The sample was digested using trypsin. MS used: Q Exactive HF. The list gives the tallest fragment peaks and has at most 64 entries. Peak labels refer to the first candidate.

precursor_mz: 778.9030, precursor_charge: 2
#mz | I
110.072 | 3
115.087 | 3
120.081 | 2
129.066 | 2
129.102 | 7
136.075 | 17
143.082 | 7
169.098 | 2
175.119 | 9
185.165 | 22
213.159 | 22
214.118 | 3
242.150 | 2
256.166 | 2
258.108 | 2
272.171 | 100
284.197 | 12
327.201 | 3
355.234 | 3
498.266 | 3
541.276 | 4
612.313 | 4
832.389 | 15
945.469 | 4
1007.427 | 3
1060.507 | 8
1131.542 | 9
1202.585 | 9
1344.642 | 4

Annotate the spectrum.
{"internal AA-CO": 115.087, "internal AG": 129.066, "immonium Y": 136.075, "internal AA": 143.082, "y1+": 175.119, "a2+": 185.165, "b2+": 213.159, "internal AAA": 214.118, "internal LAA": 256.166, "internal AAD": 258.108, "y2+": 272.171, "b3+": 284.197, "internal LAAA": 327.201, "b4+": 355.234, "y5+": 541.276, "y6+": 612.313, "y8+": 832.389, "y9+": 945.469, "y10+": 1060.507, "y11+": 1131.542, "y12+": 1202.585, "y14+": 1344.642}

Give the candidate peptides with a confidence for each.
VLAAAADLGYAGPDPR (high, 90%)

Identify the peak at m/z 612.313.
That's y6+ at m/z 612.313, in other words the last 6 residues (AGPDPR), charge 1+.